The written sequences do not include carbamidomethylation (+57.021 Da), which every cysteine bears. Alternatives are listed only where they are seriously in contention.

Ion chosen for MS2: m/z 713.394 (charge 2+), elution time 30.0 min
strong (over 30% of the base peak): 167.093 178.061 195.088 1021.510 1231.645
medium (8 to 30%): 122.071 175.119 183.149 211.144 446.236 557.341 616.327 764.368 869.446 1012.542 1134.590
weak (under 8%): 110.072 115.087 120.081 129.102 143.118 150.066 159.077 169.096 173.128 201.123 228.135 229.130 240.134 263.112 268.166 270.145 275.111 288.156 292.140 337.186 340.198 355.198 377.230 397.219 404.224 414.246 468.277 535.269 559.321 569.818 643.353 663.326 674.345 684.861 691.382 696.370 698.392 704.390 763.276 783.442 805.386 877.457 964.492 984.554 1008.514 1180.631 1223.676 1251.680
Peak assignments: {"y1+": 175.119, "y9+": 869.446, "b5+": 557.341, "b10+": 1012.542, "y7+": 643.353, "b2+": 201.123, "y4-NH3+": 397.219, "a2+": 173.128, "b7+": 783.442, "b13+": 1251.680, "precursor-H2O++": 704.390, "b3+": 288.156, "internal APA": 240.134, "y2-NH3+": 229.130, "a13+": 1223.676, "y4+": 414.246, "a10+": 984.554, "y11++": 569.818, "b3-H2O+": 270.145, "y10-NH3+": 1008.514, "b12+": 1180.631}
First choice: SLSLRPEGTAPAAR (99%)
Elemental formula: C60H104N20O20
Monoisotopic mass: 1424.7736 Da
Backbone bonds with an ion: 7 of 13
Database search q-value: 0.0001
Protein: Histidine--tRNA ligase (hisS, Q1D613)
Protein's organism: Myxococcus xanthus
Stretches of unproven order: S1-L2, L4-R5, P6-E7, G8-A10, P11-A12

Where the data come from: Sample: Myxococcus xanthus DK 1622. Protease: trypsin. The measurements were made on Q Exactive.